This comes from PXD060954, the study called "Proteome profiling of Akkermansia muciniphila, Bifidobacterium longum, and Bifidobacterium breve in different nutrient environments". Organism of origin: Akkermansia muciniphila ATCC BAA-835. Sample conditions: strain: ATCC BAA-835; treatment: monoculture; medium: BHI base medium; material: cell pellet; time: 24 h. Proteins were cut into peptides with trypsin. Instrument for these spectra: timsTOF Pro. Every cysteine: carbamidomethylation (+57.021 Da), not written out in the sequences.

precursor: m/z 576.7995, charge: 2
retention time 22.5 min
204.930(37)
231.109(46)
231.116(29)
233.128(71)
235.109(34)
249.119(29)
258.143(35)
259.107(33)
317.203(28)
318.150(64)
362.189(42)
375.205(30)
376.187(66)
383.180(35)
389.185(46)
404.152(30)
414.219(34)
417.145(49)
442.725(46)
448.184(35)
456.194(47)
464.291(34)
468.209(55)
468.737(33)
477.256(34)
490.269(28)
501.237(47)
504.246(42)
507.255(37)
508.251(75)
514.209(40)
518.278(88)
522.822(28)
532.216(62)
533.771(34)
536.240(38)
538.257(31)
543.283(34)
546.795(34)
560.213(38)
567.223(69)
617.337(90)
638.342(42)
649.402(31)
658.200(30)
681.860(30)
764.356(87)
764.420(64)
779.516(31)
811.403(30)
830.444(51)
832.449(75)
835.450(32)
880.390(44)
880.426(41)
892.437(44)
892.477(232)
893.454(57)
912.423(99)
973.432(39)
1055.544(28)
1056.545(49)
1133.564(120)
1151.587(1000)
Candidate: PYGAFVELEK, probability 99%
Chemical formula: C55H81N11O16 | Calculated mass: 1151.5863 Da | Bond coverage: 7 of 9 | Taxon: Akkermansia muciniphila | Cleavage: one end was not made by the enzyme | Order taken from the database: L8-K10
Fragment matches: 233.128 a2, 258.143 y2-H2O, 318.150 b3, 389.185 b4, 518.278 y4, 536.240 b5, 764.356 b7, 764.420 y6, 835.450 y7, 892.477 y8, 1055.544 y9